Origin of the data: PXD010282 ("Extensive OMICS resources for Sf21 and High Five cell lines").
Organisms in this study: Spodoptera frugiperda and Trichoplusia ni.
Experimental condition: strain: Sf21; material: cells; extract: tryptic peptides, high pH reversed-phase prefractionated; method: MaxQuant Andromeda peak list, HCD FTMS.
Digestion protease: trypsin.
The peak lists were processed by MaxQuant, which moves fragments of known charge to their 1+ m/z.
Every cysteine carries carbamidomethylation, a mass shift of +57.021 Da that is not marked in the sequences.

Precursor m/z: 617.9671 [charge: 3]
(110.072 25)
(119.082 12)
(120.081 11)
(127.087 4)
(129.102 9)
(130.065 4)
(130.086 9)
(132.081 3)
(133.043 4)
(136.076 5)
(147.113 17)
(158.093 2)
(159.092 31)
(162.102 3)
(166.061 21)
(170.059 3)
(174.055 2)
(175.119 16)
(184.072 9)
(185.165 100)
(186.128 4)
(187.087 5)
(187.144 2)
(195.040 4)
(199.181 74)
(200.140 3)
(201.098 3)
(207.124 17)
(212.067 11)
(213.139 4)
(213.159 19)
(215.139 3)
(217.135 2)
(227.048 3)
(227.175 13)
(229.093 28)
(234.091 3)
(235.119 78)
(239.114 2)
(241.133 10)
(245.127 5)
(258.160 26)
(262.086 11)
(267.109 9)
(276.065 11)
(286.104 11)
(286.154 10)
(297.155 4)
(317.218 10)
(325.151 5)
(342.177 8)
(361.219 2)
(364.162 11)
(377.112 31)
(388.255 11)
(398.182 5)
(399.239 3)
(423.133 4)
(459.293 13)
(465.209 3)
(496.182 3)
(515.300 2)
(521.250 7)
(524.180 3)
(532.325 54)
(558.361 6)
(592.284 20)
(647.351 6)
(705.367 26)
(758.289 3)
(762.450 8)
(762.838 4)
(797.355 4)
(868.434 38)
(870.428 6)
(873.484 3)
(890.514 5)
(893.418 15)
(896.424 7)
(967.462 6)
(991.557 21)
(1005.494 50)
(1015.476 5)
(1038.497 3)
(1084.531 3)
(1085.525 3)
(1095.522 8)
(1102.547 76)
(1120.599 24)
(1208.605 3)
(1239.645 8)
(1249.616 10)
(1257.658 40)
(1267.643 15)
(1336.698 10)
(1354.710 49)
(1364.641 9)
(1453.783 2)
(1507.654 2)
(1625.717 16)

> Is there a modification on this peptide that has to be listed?
No, none.

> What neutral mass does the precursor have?
Mass (neutral) 1850.879 Da, computed as (m/z − 1.00728) × 3.

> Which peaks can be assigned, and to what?
y9 = 1102.55 | a2 = 199.18 | y8 = 1005.49 | y7 = 868.43 | TCD internal = 377.11 | y6 = 705.37 | immonium H = 110.07 | y5 = 592.28 | y1 = 175.12 | y13 = 1625.72 | b2 = 227.18 | immonium F = 120.08 | y10 = 1249.62 | y11 = 1364.64 | y4 = 521.25 | immonium Y = 136.08 | y2-NH3 = 245.13 | PHY internal = 398.18 | y12++ = 762.84 | immonium C(cam) = 133.04 | CDF internal = 423.13 | y9-NH3 = 1085.53 | TCDF internal = 524.18 | y9-H2O = 1084.53 | y3 = 361.22 | y12-NH3 = 1507.65 | y1-NH3 = 158.09

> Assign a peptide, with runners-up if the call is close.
{"IITCDFPHYLACVSR": "99%"}

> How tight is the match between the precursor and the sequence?
Calc. m/z 617.9675, error -0.7 ppm.

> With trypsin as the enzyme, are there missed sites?
There are none.